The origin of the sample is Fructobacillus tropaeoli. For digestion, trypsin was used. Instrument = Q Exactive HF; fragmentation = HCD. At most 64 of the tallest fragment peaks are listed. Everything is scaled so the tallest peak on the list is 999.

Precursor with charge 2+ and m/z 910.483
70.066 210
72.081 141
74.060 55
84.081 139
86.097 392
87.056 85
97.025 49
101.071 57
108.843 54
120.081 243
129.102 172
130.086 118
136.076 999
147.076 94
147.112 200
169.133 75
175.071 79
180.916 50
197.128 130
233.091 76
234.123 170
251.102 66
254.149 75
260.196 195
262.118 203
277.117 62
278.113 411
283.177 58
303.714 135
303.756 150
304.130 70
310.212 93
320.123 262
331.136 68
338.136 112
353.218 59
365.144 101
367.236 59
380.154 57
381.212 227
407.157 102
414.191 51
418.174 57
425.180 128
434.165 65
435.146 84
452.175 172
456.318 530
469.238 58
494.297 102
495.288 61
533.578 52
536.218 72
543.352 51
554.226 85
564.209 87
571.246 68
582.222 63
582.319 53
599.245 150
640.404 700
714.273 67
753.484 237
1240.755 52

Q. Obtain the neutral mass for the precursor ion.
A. Taking the proton mass 1.00728 off the m/z and then multiplying by 2 gives 1818.951 Da.

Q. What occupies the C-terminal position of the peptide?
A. It is lysine (K).

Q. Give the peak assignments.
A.
147.112,y1
260.196,y2
456.318,y4
543.352,y5
640.404,y6
753.484,y7
175.071,b2
338.136,b3
452.175,b4
599.245,b5
129.102,y1-18
130.086,y1-17
320.123,b3-18
434.165,b4-18
435.146,b4-17
582.222,b5-17
147.076,a2
571.246,a5
169.133,int. PV-28
197.128,int. PV
233.091,int. SY-18
234.123,int. NF-28
251.102,int. SY
254.149,int. PGV
262.118,int. NF
278.113,int. YN
310.212,int. VLP
365.144,int. SYN
367.236,int. PGVL
381.212,int. PSPV
425.180,int. YNF
494.297,int. PSPVI
70.066,imm(P)
72.081,imm(V)
84.081,imm(K-17)
86.097,imm(L/I)
87.056,imm(N)
120.081,imm(F)
136.076,imm(Y)

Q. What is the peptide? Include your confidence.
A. SSYNFSAGPGVLPSPVIK
Conf.: near certain

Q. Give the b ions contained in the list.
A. b2, b3, b4 and b5.

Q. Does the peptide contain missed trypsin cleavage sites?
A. There are none.

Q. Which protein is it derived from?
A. Phosphoserine aminotransferase (serC, A0ABM9MP17), residues 14 to 31.